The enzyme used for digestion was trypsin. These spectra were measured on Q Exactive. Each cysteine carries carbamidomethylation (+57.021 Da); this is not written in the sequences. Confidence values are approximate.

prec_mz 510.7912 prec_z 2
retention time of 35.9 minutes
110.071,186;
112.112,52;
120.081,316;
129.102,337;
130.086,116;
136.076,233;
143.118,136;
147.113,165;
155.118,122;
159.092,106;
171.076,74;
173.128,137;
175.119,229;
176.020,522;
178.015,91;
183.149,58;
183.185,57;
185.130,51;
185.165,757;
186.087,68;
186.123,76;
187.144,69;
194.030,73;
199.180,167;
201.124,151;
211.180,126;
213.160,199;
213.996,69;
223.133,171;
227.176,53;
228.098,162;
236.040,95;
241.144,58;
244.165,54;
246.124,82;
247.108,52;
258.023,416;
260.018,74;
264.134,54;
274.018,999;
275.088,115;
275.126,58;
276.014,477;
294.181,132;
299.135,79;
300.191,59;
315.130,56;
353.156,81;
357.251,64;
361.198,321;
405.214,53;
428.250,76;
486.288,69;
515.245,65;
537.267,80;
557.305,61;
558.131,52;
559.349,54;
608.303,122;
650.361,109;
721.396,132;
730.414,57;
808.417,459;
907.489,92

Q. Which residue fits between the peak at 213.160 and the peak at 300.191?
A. Peak-to-peak difference 87.031; matches serine (S), residue mass 87.032.

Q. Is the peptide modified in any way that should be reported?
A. None.

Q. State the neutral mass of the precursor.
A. 1019.568 Da, i.e. (m/z − 1.00728) × 2.

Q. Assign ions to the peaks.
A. 120.081 [F immonium], 129.102 [y(1)-H2O], 130.086 [y(1)-NH3], 147.113 [y(1)], 185.165 [a(2)], 213.160 [b(2)], 294.181 [y(2)], 300.191 [b(3)], 315.130 [int ANE], 361.198 [y(6)²⁺], 405.214 [y(3)-H2O], 537.267 [y(4)], 608.303 [y(5)], 808.417 [y(7)], 907.489 [y(8)]

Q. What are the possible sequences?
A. IVSLANEFK, 99%

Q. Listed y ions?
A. y1, y2, y4, y5, y6, y7 and y8.

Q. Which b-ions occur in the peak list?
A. b2 and b3.

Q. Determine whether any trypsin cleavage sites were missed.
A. Count: 0.